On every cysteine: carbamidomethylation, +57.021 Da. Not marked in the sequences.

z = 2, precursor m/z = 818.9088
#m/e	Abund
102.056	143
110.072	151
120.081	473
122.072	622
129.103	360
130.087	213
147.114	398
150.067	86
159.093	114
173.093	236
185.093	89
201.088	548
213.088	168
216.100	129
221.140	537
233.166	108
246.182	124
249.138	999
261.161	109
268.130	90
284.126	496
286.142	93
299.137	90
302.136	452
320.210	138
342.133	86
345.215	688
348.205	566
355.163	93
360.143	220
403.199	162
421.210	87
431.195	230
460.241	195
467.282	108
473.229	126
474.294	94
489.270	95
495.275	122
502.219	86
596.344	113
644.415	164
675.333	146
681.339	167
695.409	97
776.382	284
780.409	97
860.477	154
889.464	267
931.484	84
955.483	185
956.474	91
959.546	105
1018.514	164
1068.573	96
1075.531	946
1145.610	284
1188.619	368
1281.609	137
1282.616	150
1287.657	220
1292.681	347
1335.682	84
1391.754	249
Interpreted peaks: 147.114 y1 +K; 345.215 y3 +PT; 460.241 y4 +D; 675.333 y6 +NT; 776.382 y7 +T; 889.464 y8 +L; 1018.514 y9 +E; 1075.531 y10 +G; 1188.619 y11 +L; 1335.682 y12 +F; 201.088 b2 +AE; 302.136 b3 +T; 129.103 y1-H2O; 130.087 y1-NH3; 284.126 b3-H2O; 431.195 b4-H2O; 173.093 a2; 185.093 internal DP-CO; 213.088 internal DP; 216.100 internal TN; 233.166 internal FL-CO; 261.161 internal FL; 102.056 E immonium; 120.081 F immonium
Candidates, best first:
#1 AETFLGELTNTDPTK (near certain)
Modifications: none | Error: +2.4 ppm | Explained intensity: 49% | Protein: Malate dehydrogenase (MDH1-3, Q5A5S6) | Organism: Candida albicans | Precursor neutral mass: 1635.803 Da | Order not shown by the fragments: A1-E2, N10-T11, P13-T14

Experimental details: The sample derives from Candida albicans. Experimental condition: material: isolated mitochondria; extract: FASP trypsin digest. The peptides result from digestion with trypsin. For these measurements the instrument was LTQ Orbitrap Elite and fragmentation was done by HCD.